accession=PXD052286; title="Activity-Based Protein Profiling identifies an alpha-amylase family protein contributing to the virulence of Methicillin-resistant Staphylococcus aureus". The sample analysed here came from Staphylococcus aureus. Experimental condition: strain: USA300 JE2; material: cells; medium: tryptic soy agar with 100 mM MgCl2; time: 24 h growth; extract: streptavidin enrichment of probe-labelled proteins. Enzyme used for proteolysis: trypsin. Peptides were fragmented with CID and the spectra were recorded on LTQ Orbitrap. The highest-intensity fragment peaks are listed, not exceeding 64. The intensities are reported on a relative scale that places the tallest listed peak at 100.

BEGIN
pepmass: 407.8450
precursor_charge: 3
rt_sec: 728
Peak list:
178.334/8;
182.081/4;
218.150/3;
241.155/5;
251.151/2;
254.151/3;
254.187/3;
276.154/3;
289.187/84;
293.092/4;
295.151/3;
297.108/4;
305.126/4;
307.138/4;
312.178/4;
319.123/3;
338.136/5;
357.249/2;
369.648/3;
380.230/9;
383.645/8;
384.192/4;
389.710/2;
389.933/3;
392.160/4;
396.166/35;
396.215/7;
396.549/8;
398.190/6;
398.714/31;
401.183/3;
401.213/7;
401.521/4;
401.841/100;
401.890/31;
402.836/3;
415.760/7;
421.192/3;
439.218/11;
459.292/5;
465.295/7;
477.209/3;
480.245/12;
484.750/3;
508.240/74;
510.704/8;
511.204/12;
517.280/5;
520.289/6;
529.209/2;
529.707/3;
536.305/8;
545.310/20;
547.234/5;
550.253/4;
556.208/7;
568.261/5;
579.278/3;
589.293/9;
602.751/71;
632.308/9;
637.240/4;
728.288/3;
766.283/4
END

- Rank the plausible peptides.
  QDHLC[Carbamidomethyl]EYEK (confidence 0.99)

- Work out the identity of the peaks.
  y2	276.15
b5-NH3++	319.12
b6-NH3++	383.65
b6++	392.16
parent-H2O+++	401.84
y6++	421.19
y3	439.22
b4-NH3	477.21
b8-H2O++	529.21
y8++	547.23
y4-H2O	550.25
y4	568.26
b5-NH3	637.24
y5	728.29
b6-NH3	766.28

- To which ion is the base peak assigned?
  m/z 401.841 is due to parent-H2O+++, that is, the whole peptide after loss of water.